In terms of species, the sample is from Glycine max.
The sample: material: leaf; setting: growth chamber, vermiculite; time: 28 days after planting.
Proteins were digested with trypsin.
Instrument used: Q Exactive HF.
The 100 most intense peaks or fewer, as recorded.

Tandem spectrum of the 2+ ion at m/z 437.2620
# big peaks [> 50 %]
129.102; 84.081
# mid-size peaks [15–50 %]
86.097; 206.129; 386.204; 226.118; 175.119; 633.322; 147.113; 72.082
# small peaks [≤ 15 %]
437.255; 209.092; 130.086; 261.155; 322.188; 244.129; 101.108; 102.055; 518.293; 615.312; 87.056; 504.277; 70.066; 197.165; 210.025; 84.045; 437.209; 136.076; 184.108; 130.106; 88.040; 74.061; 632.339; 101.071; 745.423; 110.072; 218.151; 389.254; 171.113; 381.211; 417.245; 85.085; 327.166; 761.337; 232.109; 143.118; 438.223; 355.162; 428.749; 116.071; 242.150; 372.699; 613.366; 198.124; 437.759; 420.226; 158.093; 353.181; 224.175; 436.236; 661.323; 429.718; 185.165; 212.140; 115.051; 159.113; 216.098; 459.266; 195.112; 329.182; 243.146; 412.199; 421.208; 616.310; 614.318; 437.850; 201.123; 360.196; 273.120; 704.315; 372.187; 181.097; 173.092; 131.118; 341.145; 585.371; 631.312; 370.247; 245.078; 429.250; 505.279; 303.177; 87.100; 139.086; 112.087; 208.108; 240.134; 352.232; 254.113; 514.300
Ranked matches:
1. KLQSGVNK (0.99)
Modified residues: none
Theoretical neutral mass: 872.5080 Da
Precursor error: +1.7 ppm
Observed mass: 872.509 Da
Assigned peaks: y1+ +K at 147.11, y2+ +N at 261.16, y4+ +GV at 417.25, y5+ +S at 504.28, y6+ +Q at 632.34, y7+ +L at 745.42, b3+ +KLQ at 370.25, b5+ +SG at 514.30, b6+ +V at 613.37, y1-H2O+ at 129.10, y1-NH3+ at 130.09, y2-H2O+ at 243.15, y2-NH3+ at 244.13, y6-NH3+ at 615.31, b2-H2O+ at 224.18, b3-H2O+ at 352.23, a1+ at 101.11, a6+ at 585.37, precursor-NH3++ at 428.75, int(QSG) at 273.12, int(LQS) at 329.18, int(QSGV) at 372.19, int(LQSG) at 386.20, imm(V) at 72.08, imm(Q-NH3) at 84.05, imm(K-NH3) at 84.08, imm(L/I) at 86.10, imm(N) at 87.06, imm(Q) at 101.07, imm(K-NH3) isotope at 85.09, imm(L/I) isotope at 87.10, y1-H2O+ isotope at 130.11, precursor-NH3++ isotope at 429.25, y5+ isotope at 505.28, y6-NH3+ isotope at 616.31